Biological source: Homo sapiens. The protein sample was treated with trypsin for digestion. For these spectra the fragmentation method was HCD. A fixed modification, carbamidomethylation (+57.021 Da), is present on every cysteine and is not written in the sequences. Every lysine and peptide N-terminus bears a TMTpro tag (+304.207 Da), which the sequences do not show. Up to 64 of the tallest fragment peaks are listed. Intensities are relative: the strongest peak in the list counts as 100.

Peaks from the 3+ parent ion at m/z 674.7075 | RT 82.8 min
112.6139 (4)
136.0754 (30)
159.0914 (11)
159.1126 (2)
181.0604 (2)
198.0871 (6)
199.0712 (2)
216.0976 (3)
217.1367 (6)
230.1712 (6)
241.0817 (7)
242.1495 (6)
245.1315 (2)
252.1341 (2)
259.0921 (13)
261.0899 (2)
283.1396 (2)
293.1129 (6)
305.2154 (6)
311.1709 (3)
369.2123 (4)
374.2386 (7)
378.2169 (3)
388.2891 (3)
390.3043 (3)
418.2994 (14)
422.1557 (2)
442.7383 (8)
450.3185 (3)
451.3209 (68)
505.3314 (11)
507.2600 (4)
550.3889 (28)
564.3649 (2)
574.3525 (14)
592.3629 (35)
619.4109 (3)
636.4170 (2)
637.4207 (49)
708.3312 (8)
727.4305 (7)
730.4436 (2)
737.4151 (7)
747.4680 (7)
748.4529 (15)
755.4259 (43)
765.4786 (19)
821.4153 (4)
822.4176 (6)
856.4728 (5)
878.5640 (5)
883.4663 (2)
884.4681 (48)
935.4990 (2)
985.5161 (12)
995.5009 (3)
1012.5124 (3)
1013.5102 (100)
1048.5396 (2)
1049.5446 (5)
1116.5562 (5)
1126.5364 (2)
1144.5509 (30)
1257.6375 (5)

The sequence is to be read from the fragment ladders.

Given a precursor m/z of 674.7075 and a charge of 3+, the neutral mass equals 2021.101 Da.

y series, read from the C-terminus, beginning at water plus a proton (19.018):
y1 451.3209: +432.3031 = K(+304.21)
y2 550.3889: +99.0680 = V
y3 637.4207: +87.0318 = S
y4 765.4786: +128.0579 = Q
y5 878.5640: +113.0854 = L/I
Last y ion to MH+: 1143.54 = an unresolved gap

b ions read from the N-terminal end; the starting point is a proton (1.007):
b1 418.2994: +417.2921 = L/I with the terminal +304.21
b2 505.3314: +87.0320 = S
b3 592.3629: +87.0315 = S
b4 755.4259: +163.0630 = Y
b5 884.4681: +129.0422 = E
b6 1013.5102: +129.0421 = E
b7 1144.5509: +131.0407 = M
b8 1257.6375: +113.0866 = L/I

LSSYEEMLQSVK matches; calculated mass 2021.100 Da. These steps cannot tell L from I.

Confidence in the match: secure, 99%
Peak labels:
451.32	y1+
550.39	y2+
637.42	y3+
765.48	y4+
878.56	y5+
418.30	b1+
505.33	b2+
592.36	b3+
755.43	b4+
884.47	b5+
1013.51	b6+
1144.55	b7+
1257.64	b8+
619.41	y3-H2O+
747.47	y4-H2O+
748.45	y4-NH3+
374.24	y4-H2O++
574.35	b3-H2O+
737.42	b4-H2O+
995.50	b6-H2O+
1126.54	b7-H2O+
390.30	a1+
564.36	a3+
727.43	a4+
856.47	a5+
985.52	a6+
1116.56	a7+
198.09	int. QS-H2O
216.10	int. QS
217.14	int. ML-CO
241.08	int. EE-H2O
242.15	int. LQ
245.13	int. ML
259.09	int. EE
261.09	int. EM
293.11	int. YE
422.16	int. YEE
136.08	immonium Y
305.22	whole tag